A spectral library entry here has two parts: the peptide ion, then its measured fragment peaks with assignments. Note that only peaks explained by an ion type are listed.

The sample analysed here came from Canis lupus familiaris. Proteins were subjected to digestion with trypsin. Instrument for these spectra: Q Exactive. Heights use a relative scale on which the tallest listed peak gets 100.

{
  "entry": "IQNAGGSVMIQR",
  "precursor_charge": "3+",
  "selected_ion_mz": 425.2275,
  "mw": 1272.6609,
  "mz_array": [547.30, 416.26, 175.12, 303.18, 104.05, 286.15, 242.15, 158.09, 356.19, 186.09, 101.07, 646.37, 572.28, 427.23, 399.24, 610.29, 225.12, 314.15, 243.11, 300.13, 530.27],
  "intensity_array": [100, 66, 65, 32, 31, 23, 21, 20, 15, 14, 13, 13, 11, 9, 8, 6, 6, 6, 6, 5, 5],
  "ion": ["y4", "y3", "y1", "y2", "M immonium", "y2-NH3", "b2", "y1-NH3", "b3", "AGG internal", "Q immonium", "y5", "y11-NH3++", "b4", "y3-NH3", "b7-H2O", "b2-NH3", "QNA internal", "NAG internal", "NAGG internal", "y4-NH3"]
}
Confidence: 99%

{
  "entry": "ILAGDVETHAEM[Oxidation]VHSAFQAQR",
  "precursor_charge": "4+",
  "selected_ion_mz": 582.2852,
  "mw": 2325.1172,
  "mz_array": [807.41, 199.18, 244.09, 720.37, 944.47, 649.34, 764.36, 879.40, 700.66, 227.17, 175.12, 472.74, 814.87, 1126.57, 695.83, 847.41, 1043.53, 782.88, 663.83, 732.36],
  "intensity_array": [100, 64, 36, 34, 32, 27, 25, 24, 24, 23, 23, 18, 18, 13, 13, 13, 12, 12, 11, 10],
  "ion": ["y7", "a2", "AGD internal", "y6", "y8", "y5", "y13++", "y15++", "y19+++", "b2", "y1", "y8++", "y14++", "y10-CH4SO", "y12++", "y15-CH4SO++", "y9", "y14-CH4SO++", "y12-CH4SO++", "y13-CH4SO++"]
}
Confidence: 99%

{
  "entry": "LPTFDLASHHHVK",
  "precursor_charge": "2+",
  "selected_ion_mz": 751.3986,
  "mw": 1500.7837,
  "mz_array": [110.07, 694.86, 461.20, 383.24, 183.15, 520.30, 1291.65, 815.43, 237.13, 1043.54, 744.39, 199.11, 1190.60, 275.13, 171.11, 928.51, 211.14, 209.14, 246.18, 646.33, 574.29, 181.10, 628.81, 657.36, 129.10, 328.16, 120.08, 595.80, 1119.55, 147.11, 742.39, 312.19, 685.85, 294.18, 645.32, 247.13, 364.15, 130.09, 346.18, 346.14, 362.16, 499.22, 1274.62, 678.35, 225.10, 464.75, 441.25, 556.27, 433.19, 296.13],
  "intensity_array": [100, 93, 77, 72, 65, 62, 62, 58, 54, 53, 51, 49, 48, 47, 47, 46, 45, 36, 34, 33, 32, 31, 28, 26, 25, 24, 23, 22, 22, 21, 20, 19, 17, 16, 15, 14, 12, 12, 12, 11, 10, 10, 10, 10, 10, 9, 9, 9, 8, 8],
  "ion": ["H immonium", "y12++", "PTFD internal", "y3", "a2", "y4", "y11", "y7", "HV internal", "y9", "y6", "PT internal", "y10", "HH internal", "PT-CO internal", "y8", "b2", "HV-CO internal", "y2", "y11++", "b5", "PT-H2O internal", "b11++", "y5", "y1-H2O", "PTF-H2O internal", "F immonium", "y10++", "b10", "y1", "parent-H2O++", "b3", "y12-H2O++", "b3-H2O", "PTFDLA internal", "HH-CO internal", "TFD internal", "y1-NH3", "PTF internal", "TFD-H2O internal", "SHH internal", "SHHH internal", "y11-NH3", "b12++", "SH internal", "y8++", "b4-H2O", "b5-H2O", "ASHH internal", "ASH internal"]
}
Confidence: 99%

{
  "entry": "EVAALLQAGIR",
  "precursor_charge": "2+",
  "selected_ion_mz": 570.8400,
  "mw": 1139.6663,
  "mz_array": [86.10, 175.12, 201.12, 84.04, 101.07, 657.40, 912.56, 544.32, 102.06, 282.14, 770.48, 158.09, 353.18, 841.52, 229.12, 527.29, 112.09, 416.26],
  "intensity_array": [100, 35, 33, 29, 17, 17, 14, 13, 12, 12, 11, 7, 7, 7, 5, 5, 5, 5],
  "ion": ["L/I immonium", "y1", "a2", "E-H2O immonium", "Q immonium", "y6", "y9", "y5", "a1", "b3-H2O", "y7", "y1-NH3", "b4-H2O", "y8", "b2", "y5-NH3", "R-NH3 immonium", "y4"]
}
Confidence: 99%

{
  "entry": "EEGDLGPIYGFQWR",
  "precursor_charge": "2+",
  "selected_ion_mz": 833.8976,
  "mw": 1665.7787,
  "mz_array": [1123.57, 1066.54, 856.41, 693.35, 413.13, 241.08, 136.08, 120.08, 183.15, 175.12, 1236.64, 231.10, 302.10, 1408.70, 636.33, 268.16, 1106.55, 159.09, 489.26, 361.20, 155.08, 344.17, 187.07, 211.14, 583.23, 171.11, 298.10, 286.14, 143.12, 259.09, 159.08],
  "intensity_array": [100, 86, 67, 49, 38, 38, 34, 28, 23, 21, 19, 17, 12, 12, 11, 11, 11, 9, 9, 8, 8, 8, 7, 7, 7, 6, 6, 6, 6, 5, 5],
  "ion": ["y9", "y8", "y6", "y5", "b4-H2O", "b2-H2O", "Y immonium", "F immonium", "PI-CO internal", "y1", "y10", "a2", "EGD internal", "y12", "y4", "LGP internal", "y9-NH3", "W immonium", "y3", "y2", "GP internal", "y2-NH3", "EG internal", "PI internal", "b6-H2O", "LG internal", "b3-H2O", "GDL internal", "LG-CO internal", "b2", "EG-CO internal"]
}
Confidence: 99%